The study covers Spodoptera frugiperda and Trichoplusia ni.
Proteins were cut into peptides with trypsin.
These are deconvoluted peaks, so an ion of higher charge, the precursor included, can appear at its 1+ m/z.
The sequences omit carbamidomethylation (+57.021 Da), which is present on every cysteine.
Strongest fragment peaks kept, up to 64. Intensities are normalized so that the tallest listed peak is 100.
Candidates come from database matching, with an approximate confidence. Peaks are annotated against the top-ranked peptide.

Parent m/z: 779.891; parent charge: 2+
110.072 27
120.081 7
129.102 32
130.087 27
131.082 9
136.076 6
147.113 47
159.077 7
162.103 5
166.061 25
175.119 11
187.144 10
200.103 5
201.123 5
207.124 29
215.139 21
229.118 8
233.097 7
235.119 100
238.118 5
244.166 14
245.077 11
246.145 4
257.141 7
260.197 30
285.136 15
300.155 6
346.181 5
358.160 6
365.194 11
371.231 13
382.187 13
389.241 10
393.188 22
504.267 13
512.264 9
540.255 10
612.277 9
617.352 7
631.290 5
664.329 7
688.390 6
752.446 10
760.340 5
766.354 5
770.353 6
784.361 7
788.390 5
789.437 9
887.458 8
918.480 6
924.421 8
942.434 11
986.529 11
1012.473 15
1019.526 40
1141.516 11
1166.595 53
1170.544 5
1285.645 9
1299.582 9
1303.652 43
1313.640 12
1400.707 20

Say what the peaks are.
y1 +K 147.11, y2 +I 260.20, y3 +E 389.24, y4 +D 504.27, y5 +L 617.35, y6 +A 688.39, y7 +T 789.44, y8 +E 918.48, y9 +T 1019.53, y10 +F 1166.60, y11 +H 1303.65, y12 +P 1400.71, b2 +SA 159.08, b4 +PH 393.19, b5 +F 540.26, b7 +TE 770.35, b9 +TA 942.43, b11 +LD 1170.54, b12 +E 1299.58, y1-H2O 129.10, y1-NH3 130.09, y3-H2O 371.23, y11-H2O 1285.65, b3-H2O 238.12, b9-H2O 924.42, a2 131.08, a4 365.19, a5 512.26, LD-CO internal 201.12, PH-CO internal 207.12, LD internal 229.12, PH internal 235.12, DE internal 245.08, HF-CO internal 257.14, HF internal 285.14, ALD internal 300.16, LDE internal 358.16, PHF internal 382.19, PHFTE internal 612.28, imm(H) 110.07, imm(F) 120.08

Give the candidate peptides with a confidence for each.
SAPHFTETALDEIK
Est. probability: 99%